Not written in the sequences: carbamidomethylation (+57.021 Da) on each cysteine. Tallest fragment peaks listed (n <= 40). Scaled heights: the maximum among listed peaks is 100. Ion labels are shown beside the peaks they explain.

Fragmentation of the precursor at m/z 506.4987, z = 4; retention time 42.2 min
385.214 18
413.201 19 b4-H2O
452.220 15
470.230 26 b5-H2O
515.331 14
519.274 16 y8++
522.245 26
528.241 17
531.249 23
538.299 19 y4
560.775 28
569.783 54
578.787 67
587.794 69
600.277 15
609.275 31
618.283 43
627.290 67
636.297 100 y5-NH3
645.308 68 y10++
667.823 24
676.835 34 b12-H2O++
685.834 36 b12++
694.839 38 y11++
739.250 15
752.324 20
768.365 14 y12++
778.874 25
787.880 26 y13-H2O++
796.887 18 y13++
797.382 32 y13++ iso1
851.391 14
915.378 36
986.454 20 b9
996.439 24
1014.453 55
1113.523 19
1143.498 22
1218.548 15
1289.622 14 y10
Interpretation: ESTLGFVDLLRDDYVEK, carrying an aluminium ion in place of three protons (+23.958 Da) at an undetermined site (prob. 0.40)

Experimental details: The analysed material came from Arabidopsis thaliana. Sample conditions: strain: Col-0; time: 2.5 weeks growth; medium: soil, 16 hour photoperiod. The peptides come from proteins digested with trypsin. Mass spectrometer: Q Exactive.